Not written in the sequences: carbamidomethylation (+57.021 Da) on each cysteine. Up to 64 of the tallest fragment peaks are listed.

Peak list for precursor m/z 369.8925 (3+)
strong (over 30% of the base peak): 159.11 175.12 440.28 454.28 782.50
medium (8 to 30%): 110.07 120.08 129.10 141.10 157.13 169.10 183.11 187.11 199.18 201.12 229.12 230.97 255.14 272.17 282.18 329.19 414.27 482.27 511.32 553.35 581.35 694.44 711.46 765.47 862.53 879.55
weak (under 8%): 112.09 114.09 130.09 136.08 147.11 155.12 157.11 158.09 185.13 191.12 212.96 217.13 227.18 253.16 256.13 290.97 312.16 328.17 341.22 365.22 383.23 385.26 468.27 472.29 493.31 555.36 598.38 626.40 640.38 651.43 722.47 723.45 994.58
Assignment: LDPALLRPGR
Probability correct: 0.35
Also possible: LDPALIRPGR (prob. 0.30); IDPAILRPGR (prob. 0.30)
I/L variants: identical fragment masses.
Neutral mass: 1106.656 Da
Fragment ions (best match): 112.09 -> R-NH3 immonium; 157.11 -> y1-H2O; 158.09 -> y1-NH3; 175.12 -> y1; 201.12 -> a2; 229.12 -> b2; 282.18 -> int. PAL; 312.16 -> y3-NH3; 329.19 -> y3; 440.28 -> y8^2; 468.27 -> y4-NH3; 581.35 -> y5-NH3; 598.38 -> y5; 694.44 -> y6-NH3; 711.46 -> y6; 765.47 -> y7-NH3; 782.50 -> y7; 862.53 -> y8-NH3; 879.55 -> y8; 994.58 -> y9

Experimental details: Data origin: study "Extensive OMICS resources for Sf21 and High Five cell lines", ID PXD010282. Species listed for the study: Spodoptera frugiperda and Trichoplusia ni. Sample details: strain: Sf21; material: cells; extract: tryptic peptides, high pH reversed-phase prefractionated; method: MaxQuant Andromeda peak list, HCD FTMS. Protein digestion was performed with trypsin. Fragments with a clear isotope pattern were recalculated as singly charged ions.